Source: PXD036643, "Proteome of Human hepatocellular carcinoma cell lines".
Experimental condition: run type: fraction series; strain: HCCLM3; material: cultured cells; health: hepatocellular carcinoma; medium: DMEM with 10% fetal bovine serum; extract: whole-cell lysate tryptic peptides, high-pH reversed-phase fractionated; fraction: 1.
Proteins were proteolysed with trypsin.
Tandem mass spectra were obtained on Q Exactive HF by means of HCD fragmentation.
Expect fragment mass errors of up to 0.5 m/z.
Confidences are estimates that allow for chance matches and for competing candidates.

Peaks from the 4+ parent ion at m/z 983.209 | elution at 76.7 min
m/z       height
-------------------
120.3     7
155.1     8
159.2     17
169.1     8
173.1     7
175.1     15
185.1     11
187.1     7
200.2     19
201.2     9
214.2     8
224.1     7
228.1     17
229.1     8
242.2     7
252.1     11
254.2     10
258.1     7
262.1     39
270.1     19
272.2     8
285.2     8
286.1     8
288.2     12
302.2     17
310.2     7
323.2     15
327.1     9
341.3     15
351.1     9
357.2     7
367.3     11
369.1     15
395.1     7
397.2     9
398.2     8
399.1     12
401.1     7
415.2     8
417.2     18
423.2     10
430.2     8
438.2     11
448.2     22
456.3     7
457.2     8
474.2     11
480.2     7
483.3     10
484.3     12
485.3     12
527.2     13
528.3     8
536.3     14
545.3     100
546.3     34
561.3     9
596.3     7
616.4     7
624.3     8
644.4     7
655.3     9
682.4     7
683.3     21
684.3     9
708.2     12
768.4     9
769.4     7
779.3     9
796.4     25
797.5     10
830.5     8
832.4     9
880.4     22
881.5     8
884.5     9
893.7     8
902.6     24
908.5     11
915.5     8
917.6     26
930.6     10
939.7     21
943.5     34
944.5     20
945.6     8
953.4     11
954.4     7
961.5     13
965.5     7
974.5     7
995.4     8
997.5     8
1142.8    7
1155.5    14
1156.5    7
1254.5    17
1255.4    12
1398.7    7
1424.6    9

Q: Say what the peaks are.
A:
262.1 y2
880.4 y8
270.1 b3-H2O
1254.5 y11
175.1 y1
369.1 b4-H2O
1155.5 y10
1255.4 y11 isotope
708.2 y6
288.2 b3
953.4 y17^2+
474.2 y4
483.3 b5-H2O
561.3 y5
1424.6 y13
779.3 y7
169.1 b2-H2O
881.5 y8 isotope
995.4 y9
915.5 b8
457.2 y4-NH3
1142.8 y20^2+
456.3 y4-H2O
596.3 b6-H2O
1156.5 y10 isotope
187.1 b2

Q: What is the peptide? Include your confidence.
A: EGTVNIWDLTTATLMHQIPC[+57.0215]HSGIVC[+57.0215]DTAFSPDSR
Conf.: 0.99

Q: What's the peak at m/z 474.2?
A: m/z 474.2: y4, the last 4 residues (PDSR), charge 1+.

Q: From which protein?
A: Protein FAN (NSMAF, Q92636), residues 784 to 818.